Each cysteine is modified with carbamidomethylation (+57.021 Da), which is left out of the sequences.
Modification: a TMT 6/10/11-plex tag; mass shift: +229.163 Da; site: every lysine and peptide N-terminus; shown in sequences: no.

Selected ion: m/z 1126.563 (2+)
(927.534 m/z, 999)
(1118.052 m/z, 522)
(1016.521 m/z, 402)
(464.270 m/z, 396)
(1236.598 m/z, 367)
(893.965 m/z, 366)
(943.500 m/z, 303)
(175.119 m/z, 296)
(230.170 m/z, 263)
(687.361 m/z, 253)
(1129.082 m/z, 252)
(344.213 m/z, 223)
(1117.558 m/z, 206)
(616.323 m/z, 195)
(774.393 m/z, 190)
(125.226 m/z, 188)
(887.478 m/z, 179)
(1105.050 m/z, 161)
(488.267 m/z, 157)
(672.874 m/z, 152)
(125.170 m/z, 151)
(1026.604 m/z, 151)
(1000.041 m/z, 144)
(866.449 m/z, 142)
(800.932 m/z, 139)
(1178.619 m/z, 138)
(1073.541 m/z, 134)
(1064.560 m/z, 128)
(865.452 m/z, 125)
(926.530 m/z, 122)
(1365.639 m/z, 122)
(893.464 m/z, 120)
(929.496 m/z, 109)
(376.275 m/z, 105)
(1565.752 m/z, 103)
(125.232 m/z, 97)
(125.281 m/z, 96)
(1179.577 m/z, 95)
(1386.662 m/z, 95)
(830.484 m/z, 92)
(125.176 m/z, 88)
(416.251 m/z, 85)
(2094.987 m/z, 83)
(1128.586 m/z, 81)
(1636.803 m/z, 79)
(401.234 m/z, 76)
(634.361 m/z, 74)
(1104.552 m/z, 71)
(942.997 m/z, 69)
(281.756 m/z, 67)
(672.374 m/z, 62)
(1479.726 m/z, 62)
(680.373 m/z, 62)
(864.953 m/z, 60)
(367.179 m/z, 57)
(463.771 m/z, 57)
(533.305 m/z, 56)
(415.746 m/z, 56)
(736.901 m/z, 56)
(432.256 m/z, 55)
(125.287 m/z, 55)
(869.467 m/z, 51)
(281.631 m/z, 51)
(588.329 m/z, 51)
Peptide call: NGSQASIEGPSEWFTGTVR (very strong)
Stretches of unproven order: P10-E12, G16-V18
Assignments: 175.119 is y1; 432.256 is y4; 533.305 is y5; 680.373 is y6; 866.449 is y7; 1179.577 is y10; 1236.598 is y11; 1365.639 is y12; 1565.752 is y14; 1636.803 is y15; 344.213 is b1; 401.234 is b2; 488.267 is b3; 616.323 is b4; 687.361 is b5; 774.393 is b6; 887.478 is b7; 1016.521 is b8; 1073.541 is b9; 1386.662 is b12; 869.467 is b7-H2O; 588.329 is a4; 1117.558 is prec-H2O^2; 1118.052 is prec-NH3^2; 230.170 is intact tag

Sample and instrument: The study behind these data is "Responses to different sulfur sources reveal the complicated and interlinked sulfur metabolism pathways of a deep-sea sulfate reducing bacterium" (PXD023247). The sample material stems from Oceanidesulfovibrio marinus. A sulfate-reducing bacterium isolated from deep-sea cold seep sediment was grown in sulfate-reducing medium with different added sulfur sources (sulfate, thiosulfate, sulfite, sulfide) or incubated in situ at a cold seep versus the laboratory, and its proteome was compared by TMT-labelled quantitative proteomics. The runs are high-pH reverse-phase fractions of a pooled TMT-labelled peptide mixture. Experimental condition: run type: fraction series; strain: CS1; material: cells. Digest: trypsin. Precursors were fragmented using HCD; instrument: Q Exactive Plus.